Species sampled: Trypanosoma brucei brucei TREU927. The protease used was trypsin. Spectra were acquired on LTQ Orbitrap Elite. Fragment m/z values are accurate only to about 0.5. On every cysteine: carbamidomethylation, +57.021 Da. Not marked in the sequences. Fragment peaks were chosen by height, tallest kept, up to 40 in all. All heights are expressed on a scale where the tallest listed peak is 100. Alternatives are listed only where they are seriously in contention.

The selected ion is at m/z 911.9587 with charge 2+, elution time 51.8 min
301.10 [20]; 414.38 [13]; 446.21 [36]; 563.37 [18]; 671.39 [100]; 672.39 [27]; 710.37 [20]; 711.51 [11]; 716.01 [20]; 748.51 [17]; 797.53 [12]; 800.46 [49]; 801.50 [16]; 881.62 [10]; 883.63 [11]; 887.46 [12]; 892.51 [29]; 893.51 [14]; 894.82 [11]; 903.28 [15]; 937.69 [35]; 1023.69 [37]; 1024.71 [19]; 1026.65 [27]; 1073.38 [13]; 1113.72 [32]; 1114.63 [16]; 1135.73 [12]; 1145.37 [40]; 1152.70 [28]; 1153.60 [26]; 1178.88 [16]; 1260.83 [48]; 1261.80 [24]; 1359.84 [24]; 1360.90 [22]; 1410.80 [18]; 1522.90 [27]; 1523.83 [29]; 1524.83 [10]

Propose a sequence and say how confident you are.
HYYVFSILEPNVEGR, 0.99

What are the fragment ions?
301.10 [b2], 446.21 [b3-H2O], 563.37 [b4], 671.39 [y6], 672.39 [y6 13C], 710.37 [b5], 711.51 [b5 13C], 797.53 [b6], 800.46 [y7], 801.50 [y7 13C], 892.51 [b7-H2O], 893.51 [b7-H2O 13C], 903.28 [precursor-H2O++], 1023.69 [b8], 1024.71 [b8 13C], 1026.65 [y9], 1113.72 [y10], 1114.63 [y10 13C], 1152.70 [b9], 1153.60 [b9 13C], 1260.83 [y11], 1261.80 [y11 13C], 1359.84 [y12], 1360.90 [y12 13C], 1522.90 [y13], 1523.83 [y13 13C]